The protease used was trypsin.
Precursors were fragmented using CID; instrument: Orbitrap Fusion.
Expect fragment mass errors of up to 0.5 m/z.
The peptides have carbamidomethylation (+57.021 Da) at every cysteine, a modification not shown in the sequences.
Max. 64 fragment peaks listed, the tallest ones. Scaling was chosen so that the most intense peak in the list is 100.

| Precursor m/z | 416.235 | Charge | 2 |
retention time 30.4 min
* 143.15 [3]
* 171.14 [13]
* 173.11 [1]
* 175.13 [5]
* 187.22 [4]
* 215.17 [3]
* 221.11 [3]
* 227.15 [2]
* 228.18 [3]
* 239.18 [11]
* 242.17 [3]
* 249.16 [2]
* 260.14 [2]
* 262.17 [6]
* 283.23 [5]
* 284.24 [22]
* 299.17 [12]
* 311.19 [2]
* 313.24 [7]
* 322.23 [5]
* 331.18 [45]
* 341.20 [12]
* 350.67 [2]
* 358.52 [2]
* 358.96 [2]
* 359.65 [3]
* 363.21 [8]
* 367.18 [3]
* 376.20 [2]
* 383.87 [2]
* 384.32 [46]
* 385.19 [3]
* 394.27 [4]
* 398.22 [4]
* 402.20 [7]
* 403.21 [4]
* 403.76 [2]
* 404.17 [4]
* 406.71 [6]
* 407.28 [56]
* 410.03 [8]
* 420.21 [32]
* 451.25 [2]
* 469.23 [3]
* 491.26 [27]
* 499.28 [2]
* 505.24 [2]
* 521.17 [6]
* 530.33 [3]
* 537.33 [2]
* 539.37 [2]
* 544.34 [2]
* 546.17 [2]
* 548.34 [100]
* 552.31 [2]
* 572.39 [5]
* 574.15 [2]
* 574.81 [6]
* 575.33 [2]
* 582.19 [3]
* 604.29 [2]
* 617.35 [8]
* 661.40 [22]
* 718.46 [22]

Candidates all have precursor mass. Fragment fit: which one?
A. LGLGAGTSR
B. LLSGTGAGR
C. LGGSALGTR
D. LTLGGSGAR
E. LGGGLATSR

LGLGAGTSR, labeled A.

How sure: 99%
Annotation: 175.13 (y1), 262.17 (y2), 363.21 (y3), 420.21 (y4), 491.26 (y5), 548.34 (y6), 661.40 (y7), 331.18 (y7²⁺), 718.46 (y8), 171.14 (b2), 284.24 (b3), 341.20 (b4), 469.23 (b6), 402.20 (y4-H2O), 530.33 (y6-H2O), 394.27 (b5-H2O), 451.25 (b6-H2O), 552.31 (b7-H2O), 143.15 (a2), 313.24 (a4), 384.32 (a5), 407.28 (prec-H2O²⁺)